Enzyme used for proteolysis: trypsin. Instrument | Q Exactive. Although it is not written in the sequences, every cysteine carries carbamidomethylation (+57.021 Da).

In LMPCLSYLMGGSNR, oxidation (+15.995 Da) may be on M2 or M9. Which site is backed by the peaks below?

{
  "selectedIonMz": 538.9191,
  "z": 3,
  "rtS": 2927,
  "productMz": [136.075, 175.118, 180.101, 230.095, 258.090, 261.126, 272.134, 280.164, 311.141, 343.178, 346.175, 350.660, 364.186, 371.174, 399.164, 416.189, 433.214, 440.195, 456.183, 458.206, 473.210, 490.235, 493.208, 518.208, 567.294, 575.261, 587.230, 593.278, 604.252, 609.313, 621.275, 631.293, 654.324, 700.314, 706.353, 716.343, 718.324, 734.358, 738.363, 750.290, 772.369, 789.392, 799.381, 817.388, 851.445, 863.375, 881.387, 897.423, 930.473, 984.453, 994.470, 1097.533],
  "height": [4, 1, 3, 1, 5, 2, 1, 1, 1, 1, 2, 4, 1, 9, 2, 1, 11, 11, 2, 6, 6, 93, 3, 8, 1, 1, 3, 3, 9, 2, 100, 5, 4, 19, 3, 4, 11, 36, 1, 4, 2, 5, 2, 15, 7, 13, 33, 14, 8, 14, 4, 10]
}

LM(+15.99)PCLSYLMGGSNR, modified at M2. Supporting ion data: y6 at 621.275, y7 at 734.358 and b7 at 881.387. Fit: M2, not M9.

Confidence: near certain
Peak labels: 621.275 is y6; 490.235 is y5; 734.358 is y7; 881.387 is b7; 700.314 is b6-H2O; 817.388 is b7-CH4SO; 897.423 is y8; 984.453 is y9; 863.375 is b7-H2O; 433.214 is y4; 718.324 is b6; 1097.533 is y10; 371.174 is internal PCL; 604.252 is y6-NH3; 930.473 is b8-CH4SO; 518.208 is b4; 458.206 is internal PCLS; 473.210 is y5-NH3; 258.090 is internal PC; 631.293 is b5; 136.075 is immonium Y; 994.470 is b8; 716.343 is y7-H2O; 654.324 is b6-CH4SO; 261.126 is b2; 346.175 is internal LSY-H2O; 175.118 is y1; 230.095 is internal PC-CO; 272.134 is y2-NH3; 311.141 is y6++; 416.189 is y4-NH3; 567.294 is b5-CH4SO; 364.186 is internal LSY